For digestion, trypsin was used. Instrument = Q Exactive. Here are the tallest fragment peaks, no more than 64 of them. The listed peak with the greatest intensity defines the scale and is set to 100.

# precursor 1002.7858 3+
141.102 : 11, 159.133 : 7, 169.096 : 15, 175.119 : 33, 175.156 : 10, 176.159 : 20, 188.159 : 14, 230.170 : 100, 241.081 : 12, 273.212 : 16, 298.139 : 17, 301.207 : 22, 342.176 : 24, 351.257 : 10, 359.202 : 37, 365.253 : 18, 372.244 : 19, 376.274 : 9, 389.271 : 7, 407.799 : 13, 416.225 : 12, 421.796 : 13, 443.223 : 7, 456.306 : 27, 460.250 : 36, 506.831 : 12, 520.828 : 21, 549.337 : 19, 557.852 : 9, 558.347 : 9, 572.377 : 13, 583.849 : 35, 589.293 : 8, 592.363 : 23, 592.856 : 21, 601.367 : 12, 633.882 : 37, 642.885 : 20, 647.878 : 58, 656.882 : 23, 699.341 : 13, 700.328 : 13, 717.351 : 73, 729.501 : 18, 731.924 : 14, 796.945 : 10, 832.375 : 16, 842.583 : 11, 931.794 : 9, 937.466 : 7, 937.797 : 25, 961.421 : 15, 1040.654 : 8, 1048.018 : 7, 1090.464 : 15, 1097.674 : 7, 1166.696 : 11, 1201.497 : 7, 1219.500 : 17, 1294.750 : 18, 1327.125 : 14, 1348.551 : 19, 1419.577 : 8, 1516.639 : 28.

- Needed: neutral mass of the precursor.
  A neutral mass of 3005.336 Da follows from (m/z − 1.00728) × 3.

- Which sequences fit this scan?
  [TMT6plex]-AAK[TMT6plex]LS[Phospho]EGS[Phospho]QPAEEEEDQETPSR (confident)

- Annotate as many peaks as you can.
  230.170	cleaved tag
717.351	y6
359.202	y3
460.250	y4
175.119	y1
1516.639	y13
456.306	b5-H3PO4++
342.176	y3-NH3
301.207	b1
520.828	b6-H3PO4++
1348.551	y11
372.244	b2
549.337	b7-H3PO4++
729.501	b3
365.253	b3++
298.139	int. PAE
1219.500	y10
832.375	y7
273.212	a1
169.096	int. PA
961.421	y8
1090.464	y9
700.328	y6-NH3
421.796	b4++
699.341	y6-H2O
842.583	b4
141.102	int. PA-CO
1419.577	y12
589.293	y5
1040.654	b6-H3PO4
443.223	y4-NH3
1201.497	y10-H2O
1097.674	b7-H3PO4

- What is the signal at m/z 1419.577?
  At m/z 1419.577: y12, corresponding to the last 12 residues (AEEEEDQETPSR), charge 1+.

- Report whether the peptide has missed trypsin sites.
  1, C-terminal to K3.